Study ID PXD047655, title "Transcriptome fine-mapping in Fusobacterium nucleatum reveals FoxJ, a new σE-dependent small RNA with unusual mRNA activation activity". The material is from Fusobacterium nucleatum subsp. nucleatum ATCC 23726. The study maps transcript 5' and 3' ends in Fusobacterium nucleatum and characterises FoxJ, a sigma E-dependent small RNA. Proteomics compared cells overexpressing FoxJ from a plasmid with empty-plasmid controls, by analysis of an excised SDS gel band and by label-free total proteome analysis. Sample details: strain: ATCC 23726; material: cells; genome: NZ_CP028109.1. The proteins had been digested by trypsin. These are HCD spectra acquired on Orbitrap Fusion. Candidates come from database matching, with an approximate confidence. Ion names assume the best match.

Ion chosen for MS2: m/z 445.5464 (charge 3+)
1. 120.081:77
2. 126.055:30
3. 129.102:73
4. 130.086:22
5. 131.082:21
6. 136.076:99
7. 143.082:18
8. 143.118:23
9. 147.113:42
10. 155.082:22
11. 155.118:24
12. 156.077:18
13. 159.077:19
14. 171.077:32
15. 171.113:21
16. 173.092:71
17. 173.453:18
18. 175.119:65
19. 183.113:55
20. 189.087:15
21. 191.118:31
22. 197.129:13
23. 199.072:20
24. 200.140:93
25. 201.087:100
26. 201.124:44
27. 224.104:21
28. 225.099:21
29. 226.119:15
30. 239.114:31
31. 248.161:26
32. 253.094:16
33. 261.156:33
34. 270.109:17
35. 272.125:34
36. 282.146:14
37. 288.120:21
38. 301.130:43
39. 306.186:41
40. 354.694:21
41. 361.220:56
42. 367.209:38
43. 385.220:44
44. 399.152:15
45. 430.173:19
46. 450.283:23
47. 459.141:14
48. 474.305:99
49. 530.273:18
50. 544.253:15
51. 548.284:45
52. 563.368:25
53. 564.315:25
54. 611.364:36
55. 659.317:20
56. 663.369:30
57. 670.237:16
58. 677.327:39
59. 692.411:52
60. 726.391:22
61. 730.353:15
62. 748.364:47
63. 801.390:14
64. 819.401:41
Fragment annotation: 147.113 y1; 248.161 y2; 385.220 y3; 548.284 y4; 677.327 y5; 748.364 y6; 819.401 y7; 288.120 b3; 129.102 y1-H2O; 130.086 y1-NH3; 367.209 y3-H2O; 530.273 y4-H2O; 659.317 y5-H2O; 730.353 y6-H2O; 801.390 y7-H2O; 199.072 b2-H2O; 270.109 b3-H2O; 399.152 b4-H2O; 189.087 a2; 272.125 internal-AAE; 430.173 internal-EYH; 136.076 imm(Y)
Top hit: ESAEVAAEYHTK (0.99)
Modifications: none | Elemental formula: C57H87N15O22 | Monoisotopic mass: 1333.6150 Da | Error: +1.8 ppm | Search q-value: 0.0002 | Order not fixed by the main ion series: E1-A3, E4-V5